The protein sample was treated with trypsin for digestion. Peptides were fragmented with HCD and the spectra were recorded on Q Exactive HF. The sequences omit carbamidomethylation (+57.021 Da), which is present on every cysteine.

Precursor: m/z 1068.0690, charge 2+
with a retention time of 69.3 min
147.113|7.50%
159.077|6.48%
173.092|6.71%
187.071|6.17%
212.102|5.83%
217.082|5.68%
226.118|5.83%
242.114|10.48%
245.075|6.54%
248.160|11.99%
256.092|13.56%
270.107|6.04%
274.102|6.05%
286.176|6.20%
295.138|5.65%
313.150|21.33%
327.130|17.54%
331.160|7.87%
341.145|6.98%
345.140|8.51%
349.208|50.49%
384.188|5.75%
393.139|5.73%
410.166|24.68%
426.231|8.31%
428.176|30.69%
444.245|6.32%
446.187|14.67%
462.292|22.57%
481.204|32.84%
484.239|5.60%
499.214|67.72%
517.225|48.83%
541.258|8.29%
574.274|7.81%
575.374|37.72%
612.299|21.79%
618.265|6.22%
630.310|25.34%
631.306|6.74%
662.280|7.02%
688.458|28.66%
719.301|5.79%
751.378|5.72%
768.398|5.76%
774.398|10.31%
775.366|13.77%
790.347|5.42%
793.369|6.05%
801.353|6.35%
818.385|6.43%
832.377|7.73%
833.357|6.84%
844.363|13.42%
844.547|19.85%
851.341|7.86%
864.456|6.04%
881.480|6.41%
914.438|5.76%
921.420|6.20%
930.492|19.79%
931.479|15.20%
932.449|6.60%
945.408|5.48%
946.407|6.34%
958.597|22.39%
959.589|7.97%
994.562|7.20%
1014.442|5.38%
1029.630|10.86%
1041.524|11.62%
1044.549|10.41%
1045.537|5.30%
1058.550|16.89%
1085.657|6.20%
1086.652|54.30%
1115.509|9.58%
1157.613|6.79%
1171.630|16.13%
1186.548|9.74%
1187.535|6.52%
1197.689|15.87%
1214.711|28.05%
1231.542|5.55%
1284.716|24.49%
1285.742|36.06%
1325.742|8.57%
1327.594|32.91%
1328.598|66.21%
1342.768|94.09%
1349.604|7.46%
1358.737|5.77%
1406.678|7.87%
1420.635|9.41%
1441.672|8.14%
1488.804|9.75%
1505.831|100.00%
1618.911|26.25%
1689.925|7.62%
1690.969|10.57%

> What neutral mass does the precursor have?
First m/z − 1.00728, then × 2: 2134.123 Da.

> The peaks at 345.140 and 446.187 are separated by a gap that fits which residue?
It works out to 101.047, which fits threonine (T) (residue mass 101.048).

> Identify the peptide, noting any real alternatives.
{"DASATAIYGAQGANGVILITTK": "firm"}

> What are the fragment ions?
y1: 147.113
y2: 248.160
y3: 349.208
y4: 462.292
y5: 575.374
y6: 688.458
y8: 844.547
y9: 958.597
y10: 1029.630
y11: 1086.652
y12: 1214.711
y13: 1285.742
y14: 1342.768
y15: 1505.831
y16: 1618.911
b2: 187.071
b3: 274.102
b4: 345.140
b5: 446.187
b6: 517.225
b7: 630.310
b8: 793.369
b10: 921.420
y12-17: 1197.689
y14-17: 1325.742
y15-17: 1488.804
b3-18: 256.092
b4-18: 327.130
b5-18: 428.176
b6-18: 499.214
b7-18: 612.299
b8-18: 775.366
b9-18: 832.377
a2: 159.077
AT internal: 173.092
TAI internal: 286.176
ASAT internal: 331.160